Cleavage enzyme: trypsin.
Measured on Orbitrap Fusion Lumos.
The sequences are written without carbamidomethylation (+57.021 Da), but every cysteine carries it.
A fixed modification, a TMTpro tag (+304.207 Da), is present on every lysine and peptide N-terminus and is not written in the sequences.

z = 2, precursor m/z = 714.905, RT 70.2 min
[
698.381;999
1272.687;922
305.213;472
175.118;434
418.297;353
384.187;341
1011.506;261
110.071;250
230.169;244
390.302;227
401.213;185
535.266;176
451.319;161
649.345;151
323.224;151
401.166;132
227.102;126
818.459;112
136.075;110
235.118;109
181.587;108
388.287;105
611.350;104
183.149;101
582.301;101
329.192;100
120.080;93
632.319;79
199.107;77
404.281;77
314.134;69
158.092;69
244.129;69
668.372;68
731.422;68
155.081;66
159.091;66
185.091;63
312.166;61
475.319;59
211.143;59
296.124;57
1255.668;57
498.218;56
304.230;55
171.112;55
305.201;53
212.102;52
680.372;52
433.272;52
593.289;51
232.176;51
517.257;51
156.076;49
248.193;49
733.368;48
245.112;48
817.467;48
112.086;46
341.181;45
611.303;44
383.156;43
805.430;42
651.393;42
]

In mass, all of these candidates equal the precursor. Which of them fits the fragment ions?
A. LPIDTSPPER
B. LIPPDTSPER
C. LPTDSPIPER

Option: C; peptide: LPTDSPIPER. Number of matched b and y ions: 4 for A, 4 for B and 8 for C.

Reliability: 95%
Ion assignments:
ion	m/z
imm. R-NH3	112.086
y1-NH3+	158.092
y1+	175.118
internal PTD-H2O	296.124
intact tag	305.213
internal PTD	314.134
y6-NH3++	341.181
y3-NH3+	384.187
a1+	390.302
internal PTDS	401.166
y3+	401.213
b1+	418.297
internal PTDSP	498.218
internal PTDSPI	611.303
y5+	611.350
y6-H2O+	680.372
y6+	698.381
b4+	731.422
b5+	818.459
y9+	1011.506